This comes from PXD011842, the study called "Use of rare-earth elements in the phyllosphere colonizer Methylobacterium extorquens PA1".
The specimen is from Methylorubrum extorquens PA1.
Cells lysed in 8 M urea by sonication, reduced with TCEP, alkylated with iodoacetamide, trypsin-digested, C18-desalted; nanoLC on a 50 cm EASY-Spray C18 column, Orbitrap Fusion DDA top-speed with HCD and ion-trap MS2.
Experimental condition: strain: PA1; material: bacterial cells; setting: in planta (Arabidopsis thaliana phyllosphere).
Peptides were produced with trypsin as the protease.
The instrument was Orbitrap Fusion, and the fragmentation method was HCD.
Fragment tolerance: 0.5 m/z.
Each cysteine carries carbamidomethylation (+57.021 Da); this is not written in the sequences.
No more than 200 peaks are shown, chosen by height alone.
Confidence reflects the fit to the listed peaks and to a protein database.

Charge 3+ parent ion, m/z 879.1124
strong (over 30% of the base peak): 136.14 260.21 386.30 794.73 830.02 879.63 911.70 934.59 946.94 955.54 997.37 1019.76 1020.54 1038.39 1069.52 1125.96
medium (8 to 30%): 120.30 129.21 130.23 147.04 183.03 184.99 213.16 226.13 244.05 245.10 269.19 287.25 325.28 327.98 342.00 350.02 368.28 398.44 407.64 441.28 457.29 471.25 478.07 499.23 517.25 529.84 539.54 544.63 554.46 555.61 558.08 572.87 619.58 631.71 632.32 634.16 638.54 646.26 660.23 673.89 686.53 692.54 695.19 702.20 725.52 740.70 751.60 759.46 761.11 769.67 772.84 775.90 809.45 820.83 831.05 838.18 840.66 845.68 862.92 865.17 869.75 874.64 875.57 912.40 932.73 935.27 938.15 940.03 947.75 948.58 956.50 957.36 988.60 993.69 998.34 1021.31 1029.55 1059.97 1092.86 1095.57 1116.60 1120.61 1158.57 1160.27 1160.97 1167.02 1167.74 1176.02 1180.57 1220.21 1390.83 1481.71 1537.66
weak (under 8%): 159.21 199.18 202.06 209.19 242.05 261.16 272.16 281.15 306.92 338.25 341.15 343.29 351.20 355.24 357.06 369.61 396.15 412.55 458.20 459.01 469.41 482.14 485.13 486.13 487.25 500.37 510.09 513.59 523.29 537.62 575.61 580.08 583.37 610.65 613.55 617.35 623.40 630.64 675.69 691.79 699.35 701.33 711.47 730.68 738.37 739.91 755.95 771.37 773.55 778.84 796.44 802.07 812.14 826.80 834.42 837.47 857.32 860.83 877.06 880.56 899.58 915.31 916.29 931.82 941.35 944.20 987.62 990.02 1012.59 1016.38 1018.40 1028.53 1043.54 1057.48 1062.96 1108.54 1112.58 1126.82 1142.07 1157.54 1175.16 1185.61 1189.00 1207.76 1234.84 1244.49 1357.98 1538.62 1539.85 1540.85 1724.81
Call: DK[Carbamyl]VIVGISGGEFGVQCHVTAYDLK
Match confidence: medium
Lower-ranked matches: [Carbamyl]-DKVIVGISGGEFGVQCHVTAYDLK - very low
Localization is not certain.
Peak annotations (first sequence):
1069.52 → y(20)²⁺
1019.76 → y(19)²⁺
934.59 → y(17)²⁺
1125.96 → y(21)²⁺
260.21 → y(2)
386.30 → b(3)
136.14 → imm(Y)
692.54 → y(6)-H2O or b(14)-H2O²⁺
287.25 → b(2)
499.23 → b(4)
129.21 → y(1)-H2O
1390.83 → y(12)
368.28 → b(3)-H2O
120.30 → imm(F)
845.68 → b(16)²⁺
912.40 → b(9)
269.19 → b(2)-H2O
769.67 → y(13)²⁺
751.60 → b(7)-NH3
809.45 → y(7)
1537.66 → y(13)
147.04 → y(1)
1538.62 → y(13) M+1
500.37 → b(4) M+1
1175.16 → y(22)²⁺